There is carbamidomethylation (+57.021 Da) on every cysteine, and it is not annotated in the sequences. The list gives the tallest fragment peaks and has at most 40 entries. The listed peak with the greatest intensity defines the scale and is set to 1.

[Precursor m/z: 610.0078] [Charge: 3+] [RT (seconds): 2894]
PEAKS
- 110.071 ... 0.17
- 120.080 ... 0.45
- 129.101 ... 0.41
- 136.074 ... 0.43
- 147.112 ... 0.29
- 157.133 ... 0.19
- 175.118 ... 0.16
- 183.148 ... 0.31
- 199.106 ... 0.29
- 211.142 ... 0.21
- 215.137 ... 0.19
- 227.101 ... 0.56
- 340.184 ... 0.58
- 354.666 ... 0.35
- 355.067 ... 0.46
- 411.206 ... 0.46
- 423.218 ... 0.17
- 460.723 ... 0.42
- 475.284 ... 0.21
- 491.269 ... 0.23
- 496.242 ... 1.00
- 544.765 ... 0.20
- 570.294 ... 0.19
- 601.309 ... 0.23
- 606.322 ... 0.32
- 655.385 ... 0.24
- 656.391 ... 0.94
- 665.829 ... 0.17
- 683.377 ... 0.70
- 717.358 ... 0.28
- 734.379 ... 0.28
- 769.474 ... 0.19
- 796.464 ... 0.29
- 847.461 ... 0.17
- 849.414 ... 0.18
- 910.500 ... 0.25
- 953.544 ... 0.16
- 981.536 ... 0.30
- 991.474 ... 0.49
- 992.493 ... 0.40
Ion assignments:
129.101,y1-H2O
147.112,y1
475.284,y4
491.269,b9^2
570.294,b5
606.322,y5
655.385,a6
683.377,b6
717.358,y6-NH3
734.379,y6
796.464,b7
847.461,y7
910.500,b8
953.544,a9
981.536,b9
Match: NTRPTIINALQMLQSK (confidence 99%)
Calculated mass: 1827.0037 Da; Explained intensity: 32%; Bond coverage: 9 of 15; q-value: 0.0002; Residues the ladder does not order: N1-T5, L13-S15

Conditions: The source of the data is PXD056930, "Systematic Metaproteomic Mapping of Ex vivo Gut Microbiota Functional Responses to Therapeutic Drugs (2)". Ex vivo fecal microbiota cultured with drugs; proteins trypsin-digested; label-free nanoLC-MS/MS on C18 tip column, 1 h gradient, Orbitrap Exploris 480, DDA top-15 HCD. Cleavage enzyme: trypsin. Fragmentation: HCD; instrument: Orbitrap Exploris 480.